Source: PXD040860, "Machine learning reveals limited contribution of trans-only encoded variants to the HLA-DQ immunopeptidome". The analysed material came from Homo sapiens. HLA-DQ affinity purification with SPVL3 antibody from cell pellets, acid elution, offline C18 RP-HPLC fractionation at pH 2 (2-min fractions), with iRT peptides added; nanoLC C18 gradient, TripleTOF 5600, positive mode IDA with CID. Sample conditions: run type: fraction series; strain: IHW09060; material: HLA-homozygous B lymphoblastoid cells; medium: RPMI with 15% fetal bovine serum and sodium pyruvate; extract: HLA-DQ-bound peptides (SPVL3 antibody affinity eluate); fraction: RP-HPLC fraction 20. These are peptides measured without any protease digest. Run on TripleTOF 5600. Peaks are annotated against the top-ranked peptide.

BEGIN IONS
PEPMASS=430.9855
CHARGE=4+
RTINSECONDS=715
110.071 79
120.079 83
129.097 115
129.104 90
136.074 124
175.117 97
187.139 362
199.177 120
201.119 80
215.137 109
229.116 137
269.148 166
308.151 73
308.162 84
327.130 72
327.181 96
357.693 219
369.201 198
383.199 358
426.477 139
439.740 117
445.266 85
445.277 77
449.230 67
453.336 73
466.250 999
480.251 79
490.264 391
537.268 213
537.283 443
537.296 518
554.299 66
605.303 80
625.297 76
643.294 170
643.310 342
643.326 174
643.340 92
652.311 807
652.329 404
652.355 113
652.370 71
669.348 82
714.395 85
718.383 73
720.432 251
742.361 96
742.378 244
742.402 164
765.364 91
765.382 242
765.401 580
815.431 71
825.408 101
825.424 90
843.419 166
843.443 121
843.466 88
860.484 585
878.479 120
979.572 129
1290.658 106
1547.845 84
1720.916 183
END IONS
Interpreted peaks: 175.117 -> y1; 369.201 -> y3; 466.250 -> y4; 537.283 -> y5; 269.148 -> y5^2; 652.311 -> y6; 765.401 -> y7; 383.199 -> y7^2; 878.479 -> y8; 439.740 -> y8^2; 490.264 -> y9^2; 327.181 -> y9^3; 480.251 -> b4; 643.310 -> b5; 742.378 -> b6; 843.419 -> b7; 449.230 -> y4-NH3; 860.484 -> y8-H2O; 625.297 -> b5-H2O; 825.408 -> b7-H2O; 765.382 -> b14-NH3^2; 815.431 -> a7; 426.477 -> parent-H2O^4; 187.139 -> internal TI-CO; 201.119 -> internal VT; 215.137 -> internal TI; 229.116 -> internal ID; 327.130 -> internal YY; 554.299 -> internal KYYV; 110.071 -> imm. H; 136.074 -> imm. Y
Shortlist: {"TSKYYVTIIDAPGHR": 0.99}
Modifications: none
Molecular formula: C78H121N21O23
Calculated monoisotopic mass: 1719.8944 Da
Mass error: +10.7 ppm
Observed mass: 1719.913 Da
Stretches of unproven order: T1-Y4, G13-H14